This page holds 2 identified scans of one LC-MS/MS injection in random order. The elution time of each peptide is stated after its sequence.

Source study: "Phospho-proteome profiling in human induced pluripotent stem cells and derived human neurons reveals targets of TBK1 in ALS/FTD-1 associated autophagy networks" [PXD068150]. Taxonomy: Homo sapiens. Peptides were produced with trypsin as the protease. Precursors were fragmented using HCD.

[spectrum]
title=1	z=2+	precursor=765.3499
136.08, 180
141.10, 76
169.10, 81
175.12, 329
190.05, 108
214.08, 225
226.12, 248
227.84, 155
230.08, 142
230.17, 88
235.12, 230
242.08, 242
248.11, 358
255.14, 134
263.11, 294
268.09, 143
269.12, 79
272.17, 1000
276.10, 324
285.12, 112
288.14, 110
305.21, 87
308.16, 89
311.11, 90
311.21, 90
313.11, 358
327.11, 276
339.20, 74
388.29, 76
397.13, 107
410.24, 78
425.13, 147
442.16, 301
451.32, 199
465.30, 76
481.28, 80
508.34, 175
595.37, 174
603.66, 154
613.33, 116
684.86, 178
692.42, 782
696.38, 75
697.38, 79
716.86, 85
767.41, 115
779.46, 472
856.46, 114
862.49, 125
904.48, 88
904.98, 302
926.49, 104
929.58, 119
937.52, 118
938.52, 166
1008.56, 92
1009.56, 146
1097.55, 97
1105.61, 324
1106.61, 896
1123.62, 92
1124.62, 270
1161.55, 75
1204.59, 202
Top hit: [Acetyl]-M[Oxidation]HPAGLAAAAAGT[Phospho]PR (confidence 99%)
Fragment matches: y1 = 175.12, b1 = 190.05, PAG internal = 226.12, y2-NH3 = 255.14, b2-CH4SO = 263.11, y2 = 272.17, b2 = 327.11, PAGL internal = 339.20, PAGLA internal = 410.24, PAGLAA internal = 481.28, y8-H3PO4 = 696.38, y9-H3PO4 = 767.41, y11-H3PO4 = 937.52, y12-H3PO4 = 1008.56, y13-H3PO4 = 1105.61
RT (min): 107.1

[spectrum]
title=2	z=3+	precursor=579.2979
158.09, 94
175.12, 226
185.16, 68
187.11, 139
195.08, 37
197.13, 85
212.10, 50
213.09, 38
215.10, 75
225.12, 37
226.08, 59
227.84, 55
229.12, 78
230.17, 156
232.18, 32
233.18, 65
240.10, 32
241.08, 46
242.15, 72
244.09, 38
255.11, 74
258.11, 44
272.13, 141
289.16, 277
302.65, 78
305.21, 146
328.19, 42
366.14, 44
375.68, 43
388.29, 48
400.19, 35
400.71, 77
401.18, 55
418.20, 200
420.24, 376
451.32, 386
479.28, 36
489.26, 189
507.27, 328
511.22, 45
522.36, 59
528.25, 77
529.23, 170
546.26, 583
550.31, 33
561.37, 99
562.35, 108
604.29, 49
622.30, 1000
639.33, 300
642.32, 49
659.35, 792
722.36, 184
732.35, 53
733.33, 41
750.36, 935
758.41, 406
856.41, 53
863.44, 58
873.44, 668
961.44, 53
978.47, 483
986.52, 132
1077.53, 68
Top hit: [TMTpro]-DSDQLDVIQENR (confidence 99%)
Fragment matches: y1-NH3 = 158.09, y1 = 175.12, DV-CO internal = 187.11, DV internal = 215.10, LD internal = 229.12, QE-H2O internal = 240.10, QL internal = 242.15, DQ internal = 244.09, QE internal = 258.11, y2-NH3 = 272.13, y2 = 289.16, whole tag = 305.21, LDV internal = 328.19, y3-H2O = 400.19, y3-NH3 = 401.18, y3 = 418.20, b1 = 420.24, a2 = 479.28, b2-H2O = 489.26, b2 = 507.27, y4-H2O = 528.25, y4-NH3 = 529.23, y4 = 546.26, b3-H2O = 604.29, b3 = 622.30, y5-NH3 = 642.32, y5 = 659.35, a4 = 722.36, b4-H2O = 732.35, b4-NH3 = 733.33, b4 = 750.36, y6 = 758.41, y7-NH3 = 856.41, b5 = 863.44, y7 = 873.44, b6-NH3 = 961.44, b6 = 978.47, y8 = 986.52, b7 = 1077.53
RT (min): 125.8